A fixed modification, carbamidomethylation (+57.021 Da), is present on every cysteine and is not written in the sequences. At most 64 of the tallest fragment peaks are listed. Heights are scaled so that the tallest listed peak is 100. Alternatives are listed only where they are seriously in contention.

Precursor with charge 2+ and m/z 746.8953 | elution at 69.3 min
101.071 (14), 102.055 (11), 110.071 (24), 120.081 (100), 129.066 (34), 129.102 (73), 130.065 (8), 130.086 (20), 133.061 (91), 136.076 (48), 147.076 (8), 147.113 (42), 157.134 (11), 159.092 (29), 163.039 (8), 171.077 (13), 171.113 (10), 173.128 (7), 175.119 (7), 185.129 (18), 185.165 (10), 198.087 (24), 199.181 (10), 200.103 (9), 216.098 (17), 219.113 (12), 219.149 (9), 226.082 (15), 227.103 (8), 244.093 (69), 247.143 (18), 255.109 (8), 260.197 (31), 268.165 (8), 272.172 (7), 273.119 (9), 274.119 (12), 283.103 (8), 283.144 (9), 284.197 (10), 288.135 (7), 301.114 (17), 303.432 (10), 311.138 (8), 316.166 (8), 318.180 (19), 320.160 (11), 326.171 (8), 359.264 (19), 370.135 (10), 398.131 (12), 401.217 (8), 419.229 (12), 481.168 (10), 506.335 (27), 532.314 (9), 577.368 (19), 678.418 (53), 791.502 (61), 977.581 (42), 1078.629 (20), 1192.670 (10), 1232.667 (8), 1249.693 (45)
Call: S(fo)QGNTWLTAFVLK
Est. probability: 65%
Alternatives: (fo)-SQGNTWLTAFVLK [20%]
Same sequence; the site is what is uncertain.
Explained peaks (best match): 120.081 [imm(F)] | 129.102 [y1-H2O] | 244.093 [b2] | 791.502 [y7] | 678.418 [y6] | 1249.693 [y11] | 977.581 [y8] | 147.113 [y1] | 260.197 [y2] | 159.092 [imm(W)] | 506.335 [y4] | 130.086 [y1-NH3] | 1078.629 [y9] | 318.180 [internal AFV] | 359.264 [y3] | 577.368 [y5] | 247.143 [internal FV] | 301.114 [b3] | 216.098 [a2] | 226.082 [b2-H2O] | 101.071 [imm(Q)] | 419.229 [internal TAFV] | 219.113 [internal AF] | 398.131 [b4-NH3] | 320.160 [internal TAF] | 1192.670 [y10] | 273.119 [a3] | 219.149 [internal FV-CO] | 1232.667 [y11-NH3] | 283.103 [b3-H2O] | 401.217 [internal TWL] | 288.135 [internal TW]

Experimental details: The proteins underwent trypsin digestion. The data come from Q Exactive HF-X.